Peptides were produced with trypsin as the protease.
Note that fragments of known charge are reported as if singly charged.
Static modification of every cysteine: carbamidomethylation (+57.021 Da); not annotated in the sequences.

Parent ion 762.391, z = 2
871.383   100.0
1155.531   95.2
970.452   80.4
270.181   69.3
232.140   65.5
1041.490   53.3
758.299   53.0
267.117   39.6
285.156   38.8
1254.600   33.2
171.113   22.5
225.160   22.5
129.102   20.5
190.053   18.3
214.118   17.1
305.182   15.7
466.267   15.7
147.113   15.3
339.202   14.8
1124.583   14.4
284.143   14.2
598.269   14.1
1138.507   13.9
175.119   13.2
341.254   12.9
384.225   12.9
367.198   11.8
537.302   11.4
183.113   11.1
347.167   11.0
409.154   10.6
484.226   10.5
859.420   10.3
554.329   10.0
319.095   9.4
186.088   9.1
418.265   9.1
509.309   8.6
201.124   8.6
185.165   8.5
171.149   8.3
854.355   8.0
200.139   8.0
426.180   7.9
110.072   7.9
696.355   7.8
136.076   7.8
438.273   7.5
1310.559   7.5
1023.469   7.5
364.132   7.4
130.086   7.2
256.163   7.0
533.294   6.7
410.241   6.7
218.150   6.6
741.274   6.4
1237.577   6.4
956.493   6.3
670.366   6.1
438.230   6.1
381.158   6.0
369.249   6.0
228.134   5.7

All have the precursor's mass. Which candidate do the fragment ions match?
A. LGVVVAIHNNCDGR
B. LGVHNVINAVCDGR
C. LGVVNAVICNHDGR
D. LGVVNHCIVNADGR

C, sequence LGVVNAVICNHDGR. The matched b and y ions number 8 for A, 6 for B, 15 for C and 9 for D.

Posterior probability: 0.99
Assigned peaks: y1+ = 175.12, y2+ = 232.14, y3+ = 347.17, y4+ = 484.23, y5+ = 598.27, y6+ = 758.30, y7+ = 871.38, y8+ = 970.45, y9+ = 1041.49, y10+ = 1155.53, y11+ = 1254.60, b2+ = 171.11, b3+ = 270.18, b4+ = 369.25, b6+ = 554.33, y6-NH3+ = 741.27, y7-NH3+ = 854.36, y9-H2O+ = 1023.47, y10-NH3+ = 1138.51, y11-NH3+ = 1237.58, b5-NH3+ = 466.27, b6-NH3+ = 537.30, a4+ = 341.25, int. NA = 186.09, int. VN = 214.12, int. GVV = 256.16, int. VNA = 285.16, int. VVNA = 384.23, imm(H) = 110.07